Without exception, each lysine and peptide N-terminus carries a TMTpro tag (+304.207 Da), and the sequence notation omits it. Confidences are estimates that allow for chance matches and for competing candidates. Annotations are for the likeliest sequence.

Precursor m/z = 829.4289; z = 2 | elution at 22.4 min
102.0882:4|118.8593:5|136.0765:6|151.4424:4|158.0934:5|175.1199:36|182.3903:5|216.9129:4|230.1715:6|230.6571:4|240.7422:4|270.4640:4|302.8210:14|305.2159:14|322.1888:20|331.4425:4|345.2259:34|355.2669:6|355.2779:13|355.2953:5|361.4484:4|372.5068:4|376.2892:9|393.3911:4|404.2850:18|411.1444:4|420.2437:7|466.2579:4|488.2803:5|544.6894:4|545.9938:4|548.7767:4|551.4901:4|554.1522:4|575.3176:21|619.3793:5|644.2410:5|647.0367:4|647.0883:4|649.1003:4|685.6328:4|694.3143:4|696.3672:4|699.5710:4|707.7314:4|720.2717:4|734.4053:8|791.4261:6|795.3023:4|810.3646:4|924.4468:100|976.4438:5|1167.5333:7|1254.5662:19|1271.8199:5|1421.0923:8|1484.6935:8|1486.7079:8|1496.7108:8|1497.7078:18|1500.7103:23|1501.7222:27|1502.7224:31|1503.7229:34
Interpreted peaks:
924.45,y8
175.12,y1
345.23,y3
575.32,y5
1254.57,y12
404.29,b1
305.22,tag ion
376.29,a1
734.41,b5
1167.53,y11
136.08,imm(Y)
791.43,b6
158.09,y1-NH3
619.38,b4
Peptide call: VSGADGYETEGIR - 0.99
PTMs: only the fixed ones | Molecular formula: C64[13C]7H113N17[15N]2O26 | Error: +9.2 ppm | Share of listed intensity explained: 43% | Observed mass: 1656.843 Da

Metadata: Derived from Mus musculus. Experimental condition: run type: fraction series; material: white adipose tissue; fraction: basic pH reverse phase fraction 12. Proteins were proteolysed with trypsin. Measured on Q Exactive HF (HCD).